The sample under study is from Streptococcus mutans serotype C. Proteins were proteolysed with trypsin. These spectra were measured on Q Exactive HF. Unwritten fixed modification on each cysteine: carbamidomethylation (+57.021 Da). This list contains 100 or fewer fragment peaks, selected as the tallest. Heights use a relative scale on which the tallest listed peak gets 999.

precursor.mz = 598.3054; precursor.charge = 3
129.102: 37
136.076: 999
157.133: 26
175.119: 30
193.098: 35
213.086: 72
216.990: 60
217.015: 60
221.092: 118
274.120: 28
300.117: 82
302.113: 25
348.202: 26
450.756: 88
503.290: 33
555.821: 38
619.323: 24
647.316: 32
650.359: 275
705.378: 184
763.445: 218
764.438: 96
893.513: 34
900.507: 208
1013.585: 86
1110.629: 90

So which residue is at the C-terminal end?
Arginine, R.

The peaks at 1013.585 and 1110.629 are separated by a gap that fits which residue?
The step is 97.044; proline (P) has residue mass 97.053 and matches it.

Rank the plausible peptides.
1) YGYPDSPLHIFINTR [0.99]

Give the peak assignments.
[(136.08, "Y immonium"), (175.12, "y1"), (193.10, "a2"), (213.09, "int. PD"), (221.09, "b2"), (300.12, "int. PDS"), (348.20, "int. PLH"), (450.76, "y7(2+)"), (503.29, "y4"), (555.82, "y9(2+)"), (647.32, "int. PDSPLH"), (650.36, "y5"), (705.38, "y12(2+)"), (763.45, "y6"), (900.51, "y7"), (1013.59, "y8"), (1110.63, "y9")]